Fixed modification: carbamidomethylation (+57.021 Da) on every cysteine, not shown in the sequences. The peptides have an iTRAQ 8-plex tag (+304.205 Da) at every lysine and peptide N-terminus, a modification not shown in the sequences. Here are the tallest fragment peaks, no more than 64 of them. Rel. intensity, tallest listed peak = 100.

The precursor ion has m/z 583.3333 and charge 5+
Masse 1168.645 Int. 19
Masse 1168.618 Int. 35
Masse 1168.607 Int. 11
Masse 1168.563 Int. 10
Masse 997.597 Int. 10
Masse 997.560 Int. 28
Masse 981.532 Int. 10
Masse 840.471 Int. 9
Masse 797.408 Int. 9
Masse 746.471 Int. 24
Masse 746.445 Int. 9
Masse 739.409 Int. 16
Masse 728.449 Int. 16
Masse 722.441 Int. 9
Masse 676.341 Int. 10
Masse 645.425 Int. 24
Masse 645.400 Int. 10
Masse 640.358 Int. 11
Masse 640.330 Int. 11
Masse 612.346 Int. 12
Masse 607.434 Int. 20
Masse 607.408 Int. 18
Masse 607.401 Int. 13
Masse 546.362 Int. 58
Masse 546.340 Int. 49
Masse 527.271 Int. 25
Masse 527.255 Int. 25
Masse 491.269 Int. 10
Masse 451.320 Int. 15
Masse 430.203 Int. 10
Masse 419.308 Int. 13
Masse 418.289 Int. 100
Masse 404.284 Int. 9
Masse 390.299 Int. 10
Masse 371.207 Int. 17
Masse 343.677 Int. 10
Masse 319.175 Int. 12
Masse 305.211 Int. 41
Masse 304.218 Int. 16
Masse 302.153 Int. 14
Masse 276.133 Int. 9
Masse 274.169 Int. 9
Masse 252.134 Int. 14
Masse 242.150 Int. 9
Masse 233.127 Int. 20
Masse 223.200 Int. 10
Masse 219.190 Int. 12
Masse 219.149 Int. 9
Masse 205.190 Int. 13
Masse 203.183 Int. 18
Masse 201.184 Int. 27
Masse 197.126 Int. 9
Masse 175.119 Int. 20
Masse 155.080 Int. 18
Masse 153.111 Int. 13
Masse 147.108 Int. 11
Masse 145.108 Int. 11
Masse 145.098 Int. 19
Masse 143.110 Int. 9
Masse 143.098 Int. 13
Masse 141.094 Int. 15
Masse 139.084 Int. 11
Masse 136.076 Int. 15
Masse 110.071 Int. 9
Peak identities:
175.119	y1 +R
607.408	y2 +K
304.218	y2^2
722.441	y3 +D
1168.618	y7
418.289	b1 +I
546.362	b2 +Q
645.425	b3 +V
746.471	b4 +T
997.597	b7 +PPG
728.449	b4-H2O
390.299	a1
252.134	internal-PPG
136.076	immonium Y
305.211	cleaved tag
Sequence: IQVTPPGFQLVFLPYADDKR - 0.90
Chemical formula: C123[13C]14H214N32[15N]2O35
Mass error: -4.1 ppm
Share of listed intensity explained: 37%
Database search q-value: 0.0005
From protein: Ku domain-containing protein (XRCC6, A0ABI7ZAQ7)
Location: 423-442
Organism: Felis catus
Measured neutral mass: 2911.630 Da
Residues the ladder does not order: P5-G7, F8-L13, P14-D17

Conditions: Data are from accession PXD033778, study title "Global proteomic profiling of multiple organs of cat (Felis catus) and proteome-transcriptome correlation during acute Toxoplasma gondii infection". The specimen is from Felis catus. Sample conditions: time: 7 days post-infection. Cleavage enzyme: trypsin. Note that the instrument was TripleTOF 5600.